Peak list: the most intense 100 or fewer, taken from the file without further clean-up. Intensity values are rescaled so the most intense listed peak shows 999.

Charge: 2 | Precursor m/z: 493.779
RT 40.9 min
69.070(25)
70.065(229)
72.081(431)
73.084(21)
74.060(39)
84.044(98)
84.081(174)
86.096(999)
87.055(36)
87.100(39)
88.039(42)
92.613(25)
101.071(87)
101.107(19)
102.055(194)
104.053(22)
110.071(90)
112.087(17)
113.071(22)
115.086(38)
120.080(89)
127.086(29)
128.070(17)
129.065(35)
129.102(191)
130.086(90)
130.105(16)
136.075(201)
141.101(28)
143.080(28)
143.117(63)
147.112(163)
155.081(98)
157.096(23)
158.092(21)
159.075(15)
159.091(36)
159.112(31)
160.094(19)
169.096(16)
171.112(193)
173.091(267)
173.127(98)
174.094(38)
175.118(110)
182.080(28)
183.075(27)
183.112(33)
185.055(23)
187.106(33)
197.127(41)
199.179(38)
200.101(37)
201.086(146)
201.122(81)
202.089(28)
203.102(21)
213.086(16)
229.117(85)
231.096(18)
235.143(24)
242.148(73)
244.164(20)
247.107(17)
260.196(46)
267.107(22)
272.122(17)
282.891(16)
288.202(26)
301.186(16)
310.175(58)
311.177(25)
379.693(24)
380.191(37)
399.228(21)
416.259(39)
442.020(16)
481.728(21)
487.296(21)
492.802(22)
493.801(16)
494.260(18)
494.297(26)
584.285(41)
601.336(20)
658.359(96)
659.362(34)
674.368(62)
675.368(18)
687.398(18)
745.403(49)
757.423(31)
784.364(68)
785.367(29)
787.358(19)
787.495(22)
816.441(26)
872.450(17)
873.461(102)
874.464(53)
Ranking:
1. IGAAGVEEIK [99%]
Modifications: none
Explained intensity: 48%
Bonds covered: 6 of 9
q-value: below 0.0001
From protein: non-specific serine/threonine protein kinase (STK38, A0A671VYB2)
Species: Sparus aurata
Order not fixed by the main ion series: G5-E8
Fragment ions:
  86.096 imm L/I
  72.081 imm V
  102.055 imm E
  171.112 b(2)
  129.102 y(1)-H2O
  84.081 imm K-NH3
  147.112 y(1)
  873.461 y(9)
  84.044 imm E-H2O
  130.086 y(1)-NH3
  242.148 b(3)
  143.117 a(2)
  674.368 y(6)
  874.464 y(9) 13C
  745.403 y(7)
  260.196 y(2)
  87.100 imm L/I 13C
  200.101 internal-GAA
  816.441 y(8)
  73.084 imm V 13C
  101.107 imm K
  675.368 y(6) 13C
  130.105 y(1)-H2O 13C

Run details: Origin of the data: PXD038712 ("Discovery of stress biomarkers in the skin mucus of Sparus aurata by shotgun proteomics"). Species sampled: Sparus aurata. The sample: material: skin mucus; treatment: repeated net-handling. Enzyme: trypsin. Measured on Q Exactive.